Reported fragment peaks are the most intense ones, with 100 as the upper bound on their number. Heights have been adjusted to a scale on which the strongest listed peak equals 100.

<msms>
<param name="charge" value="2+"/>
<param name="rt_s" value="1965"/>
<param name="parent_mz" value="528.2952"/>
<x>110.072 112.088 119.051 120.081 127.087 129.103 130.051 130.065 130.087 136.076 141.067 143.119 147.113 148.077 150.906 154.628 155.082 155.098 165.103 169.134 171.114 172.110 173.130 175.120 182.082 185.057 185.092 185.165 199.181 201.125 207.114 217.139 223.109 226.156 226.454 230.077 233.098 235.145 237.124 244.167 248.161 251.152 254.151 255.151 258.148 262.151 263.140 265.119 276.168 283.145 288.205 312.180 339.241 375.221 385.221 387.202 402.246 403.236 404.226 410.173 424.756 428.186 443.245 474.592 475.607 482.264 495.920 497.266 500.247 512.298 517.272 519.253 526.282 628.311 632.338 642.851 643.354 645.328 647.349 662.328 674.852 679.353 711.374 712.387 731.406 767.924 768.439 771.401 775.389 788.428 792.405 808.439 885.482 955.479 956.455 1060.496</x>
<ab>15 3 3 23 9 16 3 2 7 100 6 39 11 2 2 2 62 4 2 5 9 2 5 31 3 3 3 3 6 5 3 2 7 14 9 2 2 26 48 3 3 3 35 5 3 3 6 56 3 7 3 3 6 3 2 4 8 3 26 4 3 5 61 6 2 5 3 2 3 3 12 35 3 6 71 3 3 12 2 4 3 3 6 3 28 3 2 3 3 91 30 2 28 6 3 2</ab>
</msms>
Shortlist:
- GLPGVIDQTR, probability 99%
Chemical formula: C45H78N14O15
Calculated mass: 1054.5771 Da
Error: -1.2 ppm
Share of listed intensity explained: 41%
Cleavages seen: 8 of 9
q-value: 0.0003
Measured neutral mass: 1054.576 Da
Fragment annotation:
- R-NH3 immonium, 112.088
- a2, 143.119
- b2, 171.114
- y1, 175.120
- int. PGV, 254.151
- y2, 276.168
- y3-NH3, 387.202
- y3, 404.226
- y8^2+, 443.245
- int. PGVID, 482.264
- y4, 519.253
- y5, 632.338
- y6, 731.406
- y7-NH3, 771.401
- y7, 788.428
- y8, 885.482

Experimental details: Peptides were generated by digestion with trypsin. Fragmentation technique: HCD.